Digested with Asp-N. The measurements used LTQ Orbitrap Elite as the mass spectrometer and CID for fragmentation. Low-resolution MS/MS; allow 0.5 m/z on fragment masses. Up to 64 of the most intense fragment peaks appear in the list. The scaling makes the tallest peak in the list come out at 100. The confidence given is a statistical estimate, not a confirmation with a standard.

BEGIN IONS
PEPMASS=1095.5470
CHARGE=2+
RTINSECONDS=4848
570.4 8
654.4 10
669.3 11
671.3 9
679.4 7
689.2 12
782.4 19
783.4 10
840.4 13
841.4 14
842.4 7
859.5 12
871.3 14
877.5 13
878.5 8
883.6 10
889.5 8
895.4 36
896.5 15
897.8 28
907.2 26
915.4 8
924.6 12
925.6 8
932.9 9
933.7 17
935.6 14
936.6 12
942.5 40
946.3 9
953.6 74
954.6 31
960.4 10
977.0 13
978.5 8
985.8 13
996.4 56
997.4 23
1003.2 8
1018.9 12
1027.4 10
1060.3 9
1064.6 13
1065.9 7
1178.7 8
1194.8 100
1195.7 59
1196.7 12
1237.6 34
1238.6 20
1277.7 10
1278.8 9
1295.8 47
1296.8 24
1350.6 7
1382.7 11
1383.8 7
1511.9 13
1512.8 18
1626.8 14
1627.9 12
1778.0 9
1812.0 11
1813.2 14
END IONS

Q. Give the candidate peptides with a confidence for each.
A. DALLGQNKIQITSEDGGAASTT - confident

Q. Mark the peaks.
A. 570.4 (a6), 679.4 (y8), 840.4 (b8), 877.5 (y10-18), 878.5 (y10-18 M+1), 889.5 (y18^2), 895.4 (y10), 896.5 (y10 M+1), 935.6 (b9-18), 946.3 (y19^2), 953.6 (b9), 954.6 (b9 M+1), 978.5 (y11-18), 996.4 (y11), 997.4 (y11 M+1), 1064.6 (b10-17), 1194.8 (b11), 1195.7 (b11 M+1), 1237.6 (y13), 1238.6 (y13 M+1), 1277.7 (b12-18), 1295.8 (b12), 1296.8 (b12 M+1), 1350.6 (y14), 1382.7 (b13), 1383.8 (b13 M+1), 1511.9 (b14), 1626.8 (b15), 1627.9 (b15 M+1), 1778.0 (y18), 1812.0 (b18), 1813.2 (b18 M+1)

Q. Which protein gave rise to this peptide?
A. Protein vip1 (vip1, P87216), residues 61 to 82.

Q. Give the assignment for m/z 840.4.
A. The ion observed at m/z 840.4 is b8. It represents the first 8 residues (DALLGQNK), charge 1+.